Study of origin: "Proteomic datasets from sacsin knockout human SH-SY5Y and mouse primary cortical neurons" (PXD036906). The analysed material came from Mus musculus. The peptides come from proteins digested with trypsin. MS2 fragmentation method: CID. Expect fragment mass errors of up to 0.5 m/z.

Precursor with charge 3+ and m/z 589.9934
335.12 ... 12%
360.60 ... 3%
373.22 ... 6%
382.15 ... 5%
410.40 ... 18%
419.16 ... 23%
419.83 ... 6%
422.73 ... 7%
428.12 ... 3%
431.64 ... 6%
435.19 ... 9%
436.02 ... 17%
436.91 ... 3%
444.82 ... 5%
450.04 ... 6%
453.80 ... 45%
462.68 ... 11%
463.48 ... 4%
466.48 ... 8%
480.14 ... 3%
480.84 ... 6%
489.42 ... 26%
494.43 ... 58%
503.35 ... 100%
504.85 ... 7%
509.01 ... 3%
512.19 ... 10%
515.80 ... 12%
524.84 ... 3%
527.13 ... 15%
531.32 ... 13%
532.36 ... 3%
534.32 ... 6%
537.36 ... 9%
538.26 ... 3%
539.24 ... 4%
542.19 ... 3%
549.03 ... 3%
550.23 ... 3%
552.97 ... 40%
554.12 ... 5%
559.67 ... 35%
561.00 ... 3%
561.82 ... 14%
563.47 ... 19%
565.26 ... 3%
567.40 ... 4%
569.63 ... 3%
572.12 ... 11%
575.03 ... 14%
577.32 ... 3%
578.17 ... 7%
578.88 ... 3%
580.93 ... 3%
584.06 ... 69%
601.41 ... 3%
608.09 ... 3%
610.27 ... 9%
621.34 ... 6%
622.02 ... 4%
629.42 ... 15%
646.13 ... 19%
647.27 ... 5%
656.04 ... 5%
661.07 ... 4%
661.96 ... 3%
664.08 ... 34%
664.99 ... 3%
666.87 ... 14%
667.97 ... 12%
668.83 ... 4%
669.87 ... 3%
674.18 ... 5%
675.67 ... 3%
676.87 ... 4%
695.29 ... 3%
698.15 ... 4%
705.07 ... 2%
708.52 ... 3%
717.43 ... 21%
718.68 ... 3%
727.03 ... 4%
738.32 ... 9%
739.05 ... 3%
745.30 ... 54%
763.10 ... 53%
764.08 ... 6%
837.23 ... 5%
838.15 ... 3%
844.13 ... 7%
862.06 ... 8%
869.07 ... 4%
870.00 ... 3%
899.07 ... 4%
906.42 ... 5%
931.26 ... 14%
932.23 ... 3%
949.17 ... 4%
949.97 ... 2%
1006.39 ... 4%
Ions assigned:
335.12	y2
436.02	y3
549.03	y4
664.08	y5
763.10	y6
931.26	y8
515.80	y9^2+
527.13	b3
738.32	b5
906.42	b7
453.80	b7^2+
503.35	b8^2+
552.97	b9^2+
610.27	b10^2+
666.87	b11^2+
717.43	b12^2+
646.13	y5-H2O
584.06	parent-H2O^3+
436.91	y3 iso1
647.27	y5-H2O iso1
664.99	y5 iso1
764.08	y6 iso1
932.23	y8 iso1
Candidate: [TMT6plex]-VPTPNVS[Dehydrated]VVDLTC[Carbamidomethyl]R
Probability correct: 80%
Close rivals: [TMT6plex]-VPTPNVSVVD[Dehydrated]LTC[Carbamidomethyl]R - 5%
The fragments leave the site open.